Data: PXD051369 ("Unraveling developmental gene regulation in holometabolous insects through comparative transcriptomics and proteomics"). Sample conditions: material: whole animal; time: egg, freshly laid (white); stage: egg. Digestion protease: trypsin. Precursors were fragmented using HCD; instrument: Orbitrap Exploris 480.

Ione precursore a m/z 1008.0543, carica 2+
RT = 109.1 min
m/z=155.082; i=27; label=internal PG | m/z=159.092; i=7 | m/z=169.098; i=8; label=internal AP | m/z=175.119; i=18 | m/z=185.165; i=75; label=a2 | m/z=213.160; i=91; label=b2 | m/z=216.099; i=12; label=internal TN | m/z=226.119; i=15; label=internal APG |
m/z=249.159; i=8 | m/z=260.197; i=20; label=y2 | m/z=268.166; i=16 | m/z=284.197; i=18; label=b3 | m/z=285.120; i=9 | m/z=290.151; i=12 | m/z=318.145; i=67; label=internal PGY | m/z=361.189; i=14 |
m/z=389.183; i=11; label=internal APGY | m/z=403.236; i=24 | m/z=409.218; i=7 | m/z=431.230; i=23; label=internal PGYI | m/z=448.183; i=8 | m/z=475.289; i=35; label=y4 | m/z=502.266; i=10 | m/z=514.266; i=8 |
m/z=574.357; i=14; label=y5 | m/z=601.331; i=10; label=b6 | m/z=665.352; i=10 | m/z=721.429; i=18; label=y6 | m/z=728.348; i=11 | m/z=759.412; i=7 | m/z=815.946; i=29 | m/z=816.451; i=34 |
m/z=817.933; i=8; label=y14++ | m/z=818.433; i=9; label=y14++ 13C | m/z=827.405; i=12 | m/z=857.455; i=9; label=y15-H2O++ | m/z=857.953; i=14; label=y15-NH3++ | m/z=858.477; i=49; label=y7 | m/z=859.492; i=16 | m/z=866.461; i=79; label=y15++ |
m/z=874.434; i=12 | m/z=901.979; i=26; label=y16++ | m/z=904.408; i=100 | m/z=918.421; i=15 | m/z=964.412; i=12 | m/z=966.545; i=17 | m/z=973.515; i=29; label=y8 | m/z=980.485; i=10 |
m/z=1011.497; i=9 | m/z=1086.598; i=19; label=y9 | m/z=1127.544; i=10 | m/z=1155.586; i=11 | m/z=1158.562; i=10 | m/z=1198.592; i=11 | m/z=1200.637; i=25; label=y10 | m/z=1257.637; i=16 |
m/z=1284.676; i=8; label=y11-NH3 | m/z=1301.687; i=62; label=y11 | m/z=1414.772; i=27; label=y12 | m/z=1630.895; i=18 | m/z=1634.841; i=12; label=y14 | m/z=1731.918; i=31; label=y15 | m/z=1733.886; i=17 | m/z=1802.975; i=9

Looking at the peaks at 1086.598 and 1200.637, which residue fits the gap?
A residue mass of 114.043, that of asparagine (N), matches the observed gap of 114.039.

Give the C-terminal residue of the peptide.
Lysine, K.

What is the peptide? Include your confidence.
VIAPGYITNLDHFVSQLK - 99%

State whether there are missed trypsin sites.
Missed sites: 0.

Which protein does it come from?
Histone acetyltransferase type B catalytic subunit (A0A8R2AKD3), residues 98 to 115.